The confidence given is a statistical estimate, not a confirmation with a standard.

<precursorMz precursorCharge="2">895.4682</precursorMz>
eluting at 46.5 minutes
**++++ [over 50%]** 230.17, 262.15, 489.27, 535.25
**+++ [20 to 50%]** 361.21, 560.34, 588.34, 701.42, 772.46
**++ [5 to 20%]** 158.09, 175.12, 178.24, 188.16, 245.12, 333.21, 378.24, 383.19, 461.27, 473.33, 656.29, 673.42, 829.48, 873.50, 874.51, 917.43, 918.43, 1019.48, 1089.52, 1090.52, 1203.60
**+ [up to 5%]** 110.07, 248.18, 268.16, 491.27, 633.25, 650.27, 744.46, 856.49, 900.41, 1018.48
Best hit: (tmt)-MQVLATPGLN(deam)GTDSR (high, 98%)
PTMs: a TMT 6/10/11-plex tag on the N-terminus and deamidation on N10
Error: -1.4 ppm
Backbone bonds with an ion: 10 of 14
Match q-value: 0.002
Protein: Adenylate cyclase type 3 (Adcy3, Q8VHH7)
Protein positions: 819-833
Fragment matches:
- 262.15: y2
- 489.27: b2
- 230.17: whole tag
- 535.25: y5
- 588.34: b3
- 701.42: b4
- 361.21: b1
- 772.46: b5
- 560.34: a3
- 333.21: a1
- 461.27: a2
- 918.43: y9 13C
- 917.43: y9
- 175.12: y1
- 873.50: b6
- 383.19: internal PGLN(deam)
- 245.12: y2-17
- 1090.52: y11 13C
- 158.09: y1-17
- 1089.52: y11
- 673.42: a4
- 900.41: y9-17
- 633.25: y6-17
- 268.16: internal PGL
- 1018.48: y10
- 744.46: a5
- 650.27: y6

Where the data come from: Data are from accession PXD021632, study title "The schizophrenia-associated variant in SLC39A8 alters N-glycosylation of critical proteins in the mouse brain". Source organism: Mus musculus. Sample conditions: material: cerebral cortex; time: adult; extract: N-glycopeptides (HILIC and multi-lectin enrichment, PNGase F deglycosylated); fraction: 9. Proteins were cut into peptides with trypsin. Precursors were fragmented using HCD; instrument: Orbitrap Fusion Lumos.